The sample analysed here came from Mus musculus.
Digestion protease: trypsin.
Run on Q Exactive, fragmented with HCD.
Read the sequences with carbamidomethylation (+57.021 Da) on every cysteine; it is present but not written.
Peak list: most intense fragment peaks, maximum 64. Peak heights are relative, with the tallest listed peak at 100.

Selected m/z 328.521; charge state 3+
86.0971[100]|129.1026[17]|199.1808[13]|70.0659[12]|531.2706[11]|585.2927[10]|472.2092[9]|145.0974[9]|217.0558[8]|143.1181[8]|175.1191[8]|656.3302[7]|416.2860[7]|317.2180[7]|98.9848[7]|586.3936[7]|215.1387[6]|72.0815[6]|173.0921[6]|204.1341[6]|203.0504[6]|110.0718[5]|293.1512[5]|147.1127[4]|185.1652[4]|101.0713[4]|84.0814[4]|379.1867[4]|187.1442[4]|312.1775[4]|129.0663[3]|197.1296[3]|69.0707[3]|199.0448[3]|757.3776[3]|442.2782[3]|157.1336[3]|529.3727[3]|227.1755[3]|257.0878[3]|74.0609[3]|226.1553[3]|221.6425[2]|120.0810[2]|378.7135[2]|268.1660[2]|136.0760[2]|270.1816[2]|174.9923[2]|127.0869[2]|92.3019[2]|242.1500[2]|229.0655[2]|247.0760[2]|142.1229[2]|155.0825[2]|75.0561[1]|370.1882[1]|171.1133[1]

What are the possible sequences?
* ILTALCHR (0.99)

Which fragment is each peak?
86.0971	immonium L/I
199.1808	a2
585.2927	y4
472.2092	y3
145.0974	TA-CO internal
175.1191	y1
656.3302	y5
215.1387	LT internal
173.0921	TA internal
110.0718	immonium H
293.1512	y4 2+
187.1442	LT-CO internal
312.1775	y2
197.1296	LT-H2O internal
757.3776	y6
227.1755	b2
74.0609	immonium T
155.0825	TA-H2O internal
370.1882	y6-H2O 2+

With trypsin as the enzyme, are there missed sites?
No missed sites.

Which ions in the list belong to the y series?
y1, y2, y3, y4, y5 and y6.